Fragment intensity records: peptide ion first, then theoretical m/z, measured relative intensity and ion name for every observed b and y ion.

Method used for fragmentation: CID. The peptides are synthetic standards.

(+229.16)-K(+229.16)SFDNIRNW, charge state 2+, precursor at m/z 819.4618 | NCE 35
peak_mz:1163.68 | h:500 | annotation:b6+
peak_mz:1051.50 | h:1600 | annotation:y8+
peak_mz:1050.60 | h:700 | annotation:b5+
peak_mz:964.46 | h:300 | annotation:y7+
peak_mz:936.56 | h:10000 | annotation:b4+
peak_mz:821.53 | h:200 | annotation:b3+
peak_mz:717.42 | h:5698 | annotation:b8++
peak_mz:702.37 | h:9702 | annotation:y5+
peak_mz:674.46 | h:900 | annotation:b2+
peak_mz:660.40 | h:3799 | annotation:b7++
peak_mz:588.33 | h:700 | annotation:y4+
peak_mz:587.43 | h:1300 | annotation:b1+
peak_mz:582.34 | h:500 | annotation:b6++
peak_mz:526.25 | h:100 | annotation:y8++
peak_mz:525.80 | h:600 | annotation:b5++
peak_mz:482.74 | h:100 | annotation:y7++
peak_mz:475.24 | h:300 | annotation:y3+
peak_mz:468.78 | h:900 | annotation:b4++
peak_mz:319.14 | h:100 | annotation:y2+

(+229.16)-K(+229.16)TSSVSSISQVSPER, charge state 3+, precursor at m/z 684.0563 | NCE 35
peak_mz:1463.85 | h:600 | annotation:b10+
peak_mz:1362.69 | h:400 | annotation:y13+
peak_mz:1335.79 | h:300 | annotation:b9+
peak_mz:1275.65 | h:700 | annotation:y12+
peak_mz:1248.76 | h:400 | annotation:b8+
peak_mz:1188.62 | h:800 | annotation:y11+
peak_mz:1135.67 | h:500 | annotation:b7+
peak_mz:1089.55 | h:3799 | annotation:y10+
peak_mz:1048.64 | h:400 | annotation:b6+
peak_mz:1002.52 | h:2300 | annotation:y9+
peak_mz:961.61 | h:900 | annotation:b5+
peak_mz:938.53 | h:3701 | annotation:b14++
peak_mz:915.49 | h:2200 | annotation:y8+
peak_mz:874.00 | h:300 | annotation:b13++
peak_mz:862.54 | h:600 | annotation:b4+
peak_mz:825.48 | h:5000 | annotation:b12++
peak_mz:802.41 | h:9702 | annotation:y7+
peak_mz:781.96 | h:5698 | annotation:b11++
peak_mz:775.51 | h:200 | annotation:b3+
peak_mz:732.37 | h:8599 | annotation:y14++
peak_mz:715.37 | h:2200 | annotation:y6+
peak_mz:688.48 | h:100 | annotation:b2+
peak_mz:668.40 | h:4500 | annotation:b9++
peak_mz:624.88 | h:5801 | annotation:b8++
peak_mz:587.43 | h:3401 | annotation:b1+
peak_mz:568.34 | h:10000 | annotation:b7++
peak_mz:545.28 | h:600 | annotation:y10++
peak_mz:524.82 | h:4800 | annotation:b6++
peak_mz:488.25 | h:4299 | annotation:y4+
peak_mz:481.31 | h:4299 | annotation:b5++
peak_mz:458.25 | h:600 | annotation:y8++
peak_mz:431.77 | h:4199 | annotation:b4++
peak_mz:401.21 | h:1400 | annotation:y3+
peak_mz:388.26 | h:1600 | annotation:b3++
peak_mz:344.74 | h:600 | annotation:b2++
peak_mz:294.16 | h:400 | annotation:y5++
peak_mz:244.63 | h:200 | annotation:y4++

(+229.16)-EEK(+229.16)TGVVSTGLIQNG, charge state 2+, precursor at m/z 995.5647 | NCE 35
peak_mz:1672.99 | h:1000 | annotation:b12+
peak_mz:1631.92 | h:100 | annotation:y14+
peak_mz:1559.90 | h:900 | annotation:b11+
peak_mz:1502.87 | h:200 | annotation:y13+
peak_mz:1446.82 | h:300 | annotation:b10+
peak_mz:1389.80 | h:400 | annotation:b9+
peak_mz:1288.75 | h:800 | annotation:b8+
peak_mz:1201.72 | h:2900 | annotation:b7+
peak_mz:1102.65 | h:1700 | annotation:b6+
peak_mz:1003.58 | h:300 | annotation:b5+
peak_mz:958.05 | h:2600 | annotation:b14++
peak_mz:946.56 | h:500 | annotation:b4+
peak_mz:901.03 | h:7202 | annotation:b13++
peak_mz:888.48 | h:300 | annotation:y9+
peak_mz:845.51 | h:1500 | annotation:b3+
peak_mz:837.00 | h:4900 | annotation:b12++
peak_mz:789.41 | h:300 | annotation:y8+
peak_mz:780.46 | h:10000 | annotation:b11++
peak_mz:723.91 | h:5200 | annotation:b10++
peak_mz:702.38 | h:400 | annotation:y7+
peak_mz:695.40 | h:700 | annotation:b9++
peak_mz:644.88 | h:700 | annotation:b8++
peak_mz:601.33 | h:1400 | annotation:y6+
peak_mz:488.26 | h:300 | annotation:b2+
peak_mz:431.22 | h:100 | annotation:y4+
peak_mz:359.21 | h:200 | annotation:b1+
peak_mz:318.14 | h:100 | annotation:y3+

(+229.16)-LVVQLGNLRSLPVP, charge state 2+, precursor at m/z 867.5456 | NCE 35
peak_mz:1619.02 | h:100 | annotation:b13+
peak_mz:1422.90 | h:800 | annotation:b11+
peak_mz:1391.84 | h:1200 | annotation:y13+
peak_mz:1292.77 | h:1700 | annotation:y12+
peak_mz:1193.70 | h:1000 | annotation:y11+
peak_mz:1066.68 | h:1500 | annotation:b8+
peak_mz:1065.64 | h:1400 | annotation:y10+
peak_mz:953.60 | h:900 | annotation:b7+
peak_mz:952.56 | h:2000 | annotation:y9+
peak_mz:895.54 | h:200 | annotation:y8+
peak_mz:839.56 | h:2500 | annotation:b6+
peak_mz:810.01 | h:10000 | annotation:b13++
peak_mz:782.53 | h:1600 | annotation:b5+
peak_mz:781.49 | h:500 | annotation:y7+
peak_mz:760.48 | h:2100 | annotation:b12++
peak_mz:711.95 | h:2800 | annotation:b11++
peak_mz:696.42 | h:200 | annotation:y13++
peak_mz:669.45 | h:1700 | annotation:b4+
peak_mz:668.41 | h:1200 | annotation:y6+
peak_mz:655.41 | h:700 | annotation:b10++
peak_mz:646.89 | h:200 | annotation:y12++
peak_mz:611.90 | h:700 | annotation:b9++
peak_mz:597.35 | h:300 | annotation:y11++
peak_mz:541.39 | h:600 | annotation:b3+
peak_mz:442.32 | h:1400 | annotation:b2+
peak_mz:343.25 | h:1000 | annotation:b1+

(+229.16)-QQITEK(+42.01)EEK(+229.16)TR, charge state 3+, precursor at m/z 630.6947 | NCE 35
peak_mz:1404.79 | h:200 | annotation:y9+
peak_mz:1291.71 | h:300 | annotation:y8+
peak_mz:1257.65 | h:500 | annotation:b8+
peak_mz:1190.66 | h:100 | annotation:y7+
peak_mz:1128.61 | h:800 | annotation:b7+
peak_mz:1061.62 | h:400 | annotation:y6+
peak_mz:999.57 | h:600 | annotation:b6+
peak_mz:891.51 | h:1000 | annotation:y5+
peak_mz:858.48 | h:5898 | annotation:b10++
peak_mz:829.46 | h:4199 | annotation:b5+
peak_mz:807.96 | h:3000 | annotation:b9++
peak_mz:766.93 | h:3899 | annotation:y10++
peak_mz:762.47 | h:600 | annotation:y4+
peak_mz:702.90 | h:2400 | annotation:y9++
peak_mz:700.42 | h:1600 | annotation:b4+
peak_mz:646.36 | h:2300 | annotation:y8++
peak_mz:599.37 | h:8799 | annotation:b3+
peak_mz:595.83 | h:2500 | annotation:y7++
peak_mz:564.81 | h:600 | annotation:b7++
peak_mz:531.31 | h:10000 | annotation:y6++
peak_mz:500.29 | h:800 | annotation:b6++
peak_mz:486.29 | h:2400 | annotation:b2+
peak_mz:446.26 | h:700 | annotation:y5++
peak_mz:381.74 | h:3101 | annotation:y4++
peak_mz:358.23 | h:1899 | annotation:b1+
peak_mz:317.22 | h:1899 | annotation:y3++
peak_mz:276.17 | h:600 | annotation:y2+